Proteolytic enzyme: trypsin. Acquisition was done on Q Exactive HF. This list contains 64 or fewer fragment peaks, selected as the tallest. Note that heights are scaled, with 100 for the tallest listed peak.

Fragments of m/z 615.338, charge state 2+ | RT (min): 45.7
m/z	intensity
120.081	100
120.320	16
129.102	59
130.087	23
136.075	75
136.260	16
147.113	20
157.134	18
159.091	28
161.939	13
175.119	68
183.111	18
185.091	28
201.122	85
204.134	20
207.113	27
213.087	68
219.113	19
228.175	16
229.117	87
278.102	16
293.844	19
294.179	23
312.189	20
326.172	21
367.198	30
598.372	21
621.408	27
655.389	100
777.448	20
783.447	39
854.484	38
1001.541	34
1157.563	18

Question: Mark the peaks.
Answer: 120.081 (Imm-F) | 175.119 (y1) | 201.122 (a2) | 219.113 (FA internal) | 229.117 (b2) | 598.372 (y6) | 655.389 (y7) | 783.447 (y8) | 854.484 (y9) | 1001.541 (y10)

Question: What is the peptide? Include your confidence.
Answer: VEFAQGPGVGLR (almost certain)

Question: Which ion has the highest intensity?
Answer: m/z 655.389: y7, the last 7 residues (GPGVGLR), charge 1+.